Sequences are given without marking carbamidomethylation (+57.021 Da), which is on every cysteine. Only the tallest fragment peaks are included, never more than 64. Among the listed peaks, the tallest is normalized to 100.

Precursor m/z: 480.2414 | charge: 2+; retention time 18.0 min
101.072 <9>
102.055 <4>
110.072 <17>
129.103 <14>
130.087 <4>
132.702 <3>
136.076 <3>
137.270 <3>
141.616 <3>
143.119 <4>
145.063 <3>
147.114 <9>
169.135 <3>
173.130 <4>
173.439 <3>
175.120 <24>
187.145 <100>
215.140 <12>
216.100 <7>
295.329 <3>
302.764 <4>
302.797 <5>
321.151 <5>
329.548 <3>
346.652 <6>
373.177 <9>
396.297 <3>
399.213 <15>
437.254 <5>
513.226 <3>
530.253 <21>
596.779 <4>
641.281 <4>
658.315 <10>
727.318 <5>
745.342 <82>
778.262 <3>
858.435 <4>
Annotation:
y1 175.120
y3 399.213
y4 530.253
y5 658.315
y6 745.342
y6²⁺ 373.177
y7 858.435
b2 215.140
y4-NH3 513.226
y5-NH3 641.281
y5-NH3²⁺ 321.151
a2 187.145
internal-SQ 216.100
imm. Q 101.072
imm. H 110.072
Possible peptides:
1) TLSQMSHR [0.99]
Calculated mass: 958.4654 Da; Mass error: +2.9 ppm; Intensity explained: 76%; Bond coverage: 6 of 7; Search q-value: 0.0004

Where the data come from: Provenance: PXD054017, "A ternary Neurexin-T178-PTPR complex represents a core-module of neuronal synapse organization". Organisms in this study: Mus musculus and Rattus norvegicus. Multi-epitope affinity purifications with many antibodies against synaptic proteins, using solubilized mouse brain membranes, were analysed by label-free MS to map trans-synaptic protein networks; IgG and target-knockout APs serve as negative controls. Knockdown of the tetraspanin T178B in cultured neurons tested its role in the Neurexin-T178-PTPR core module. Protease for the digest: trypsin. Fragmentation technique: HCD.